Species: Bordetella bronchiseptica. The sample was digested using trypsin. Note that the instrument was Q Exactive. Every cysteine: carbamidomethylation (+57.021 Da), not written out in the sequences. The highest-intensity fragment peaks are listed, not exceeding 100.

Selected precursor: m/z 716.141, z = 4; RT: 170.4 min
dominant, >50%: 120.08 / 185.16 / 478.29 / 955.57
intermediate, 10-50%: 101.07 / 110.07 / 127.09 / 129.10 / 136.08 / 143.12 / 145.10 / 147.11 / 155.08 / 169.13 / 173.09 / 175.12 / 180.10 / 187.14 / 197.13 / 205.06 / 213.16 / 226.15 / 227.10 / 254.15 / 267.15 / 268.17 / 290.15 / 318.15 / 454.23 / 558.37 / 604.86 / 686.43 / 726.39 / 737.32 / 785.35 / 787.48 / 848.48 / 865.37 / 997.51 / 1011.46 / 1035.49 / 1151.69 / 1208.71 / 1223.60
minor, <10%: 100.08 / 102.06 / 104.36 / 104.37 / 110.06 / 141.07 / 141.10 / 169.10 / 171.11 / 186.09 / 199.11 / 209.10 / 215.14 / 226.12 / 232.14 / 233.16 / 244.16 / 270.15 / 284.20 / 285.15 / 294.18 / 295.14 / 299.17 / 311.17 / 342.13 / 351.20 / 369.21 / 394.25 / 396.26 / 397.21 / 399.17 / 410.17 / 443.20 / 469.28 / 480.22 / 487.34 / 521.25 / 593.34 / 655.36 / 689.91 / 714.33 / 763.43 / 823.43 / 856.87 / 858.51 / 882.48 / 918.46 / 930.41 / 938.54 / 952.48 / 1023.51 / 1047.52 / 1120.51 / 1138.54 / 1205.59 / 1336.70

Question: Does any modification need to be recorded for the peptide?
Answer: Yes. What should be reported: oxidation on M14.

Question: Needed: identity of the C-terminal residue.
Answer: Arginine (R)

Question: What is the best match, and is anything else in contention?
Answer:
* LVAYAHAGVDPEIM(ox)GIGPVPATQAALKR (high, 99%)

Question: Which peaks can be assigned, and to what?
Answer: y1 +R = 175.12, y4 +ALK = 487.34, y5 +A = 558.37, y6 +Q = 686.43, y7 +T = 787.48, y7^2+ = 394.25, y8 +A = 858.51, y9 +P = 955.57, y9^2+ = 478.29, y11 +PV = 1151.69, y12 +G = 1208.71, y12^2+ = 604.86, y14^2+ +GI = 689.91, y15^2+ +M(ox) = 763.43, b2 +LV = 213.16, b3 +A = 284.20, b6 +YAH = 655.36, b7 +A = 726.39, b9 +GV = 882.48, b10 +D = 997.51, b12 +PE = 1223.60, b13 +I = 1336.70, y9-17 = 938.54, y9-18^2+ = 469.28, b12-18 = 1205.59, a2 = 185.16, int. GP-28 = 127.09, int. PA-28 = 141.10, int. VA-28 = 143.12, int. AT-28 = 145.10, int. GP = 155.08, int. PA = 169.10, int. PV-28 = 169.13, int. VA = 171.11, int. AT = 173.09, int. PV = 197.13, int. PE-28 = 199.11, int. M(ox)G = 205.06, int. AH = 209.10, int. PE = 227.10, int. GPV = 254.15, int. IGP = 268.17, int. PAT = 270.15, int. PVP = 294.18, int. IM(ox)G = 318.15, int. DPE = 342.13, int. GPVP = 351.20, int. VPAT = 369.21, int. AYAH = 443.20, imm. Q = 101.07, imm. E = 102.06, imm. H = 110.07, imm. Y = 136.08
Further peaks fit a co-eluting peptide: FFDAETEALYAR (2+, m/z 716.84): b2 = 295.14, b3 = 410.17, y5 = 593.34, y7 = 823.43, y9 = 1023.51, y10 = 1138.54